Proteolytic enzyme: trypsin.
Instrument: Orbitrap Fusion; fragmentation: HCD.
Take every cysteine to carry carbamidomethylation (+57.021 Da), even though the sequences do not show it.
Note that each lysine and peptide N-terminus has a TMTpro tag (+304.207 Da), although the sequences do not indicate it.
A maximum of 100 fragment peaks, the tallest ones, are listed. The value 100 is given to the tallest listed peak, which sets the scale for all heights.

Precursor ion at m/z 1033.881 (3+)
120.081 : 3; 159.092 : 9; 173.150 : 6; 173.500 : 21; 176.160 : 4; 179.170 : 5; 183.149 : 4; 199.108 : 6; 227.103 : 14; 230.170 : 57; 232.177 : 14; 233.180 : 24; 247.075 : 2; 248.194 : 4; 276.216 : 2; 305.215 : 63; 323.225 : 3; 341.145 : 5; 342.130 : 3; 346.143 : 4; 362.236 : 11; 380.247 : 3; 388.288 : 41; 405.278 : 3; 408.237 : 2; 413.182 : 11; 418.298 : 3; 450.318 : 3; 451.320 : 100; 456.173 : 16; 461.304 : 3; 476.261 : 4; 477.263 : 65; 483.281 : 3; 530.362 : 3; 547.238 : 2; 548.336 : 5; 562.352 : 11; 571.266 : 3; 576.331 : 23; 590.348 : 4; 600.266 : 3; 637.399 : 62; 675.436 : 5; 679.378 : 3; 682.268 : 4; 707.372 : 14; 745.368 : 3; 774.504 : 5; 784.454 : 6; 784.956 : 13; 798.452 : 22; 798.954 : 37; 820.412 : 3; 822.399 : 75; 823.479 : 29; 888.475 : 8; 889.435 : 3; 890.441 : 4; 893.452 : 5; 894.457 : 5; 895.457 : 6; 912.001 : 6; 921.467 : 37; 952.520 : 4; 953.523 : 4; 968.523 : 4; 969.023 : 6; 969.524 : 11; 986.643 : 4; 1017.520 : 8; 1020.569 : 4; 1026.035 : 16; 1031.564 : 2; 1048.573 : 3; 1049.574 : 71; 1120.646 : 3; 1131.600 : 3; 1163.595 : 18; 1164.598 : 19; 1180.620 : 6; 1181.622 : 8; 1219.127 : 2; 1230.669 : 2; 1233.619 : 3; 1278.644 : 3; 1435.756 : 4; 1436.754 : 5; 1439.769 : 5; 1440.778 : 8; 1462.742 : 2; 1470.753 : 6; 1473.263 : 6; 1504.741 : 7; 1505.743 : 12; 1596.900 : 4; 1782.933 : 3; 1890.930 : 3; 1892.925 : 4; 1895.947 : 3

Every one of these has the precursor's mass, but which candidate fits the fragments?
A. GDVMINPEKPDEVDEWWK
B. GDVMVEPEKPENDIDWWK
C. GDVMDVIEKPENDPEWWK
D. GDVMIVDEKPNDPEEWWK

GDVMDVIEKPENDPEWWK, listed as C.

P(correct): 99%
Explained peaks: immonium W 159.092 | internal-PE-28 199.108 | internal-PE 227.103 | internal-MD 247.075 | tag ion 305.215 | internal-PEN 341.145 | internal-DPE 342.130 | internal-DVM 346.143 | b1 362.236 | internal-PEW 413.182 | y1 451.320 | internal-PEND 456.173 | b2 477.263 | internal-KP 530.362 | a3 548.336 | internal-EK 562.352 | b3 576.331 | y2 637.399 | internal-IEK 675.436 | a4 679.378 | internal-PENDPE 682.268 | b4 707.372 | internal-VIEK 774.504 | b9^2+ 798.452 | b9^2+ isotope 798.954 | b5 822.399 | y3 823.479 | b6 921.467 | y4 952.520 | y4 isotope 953.523 | b12^2+ 968.523 | y10^2+ 969.023 | y10^2+ isotope 969.524 | b13-17^2+ 1017.520 | b13^2+ 1026.035 | y5-18 1031.564 | y5 1049.574 | b8 1163.595 | y6 1164.598 | y7 1278.644 | y9 1504.741 | y9 isotope 1505.743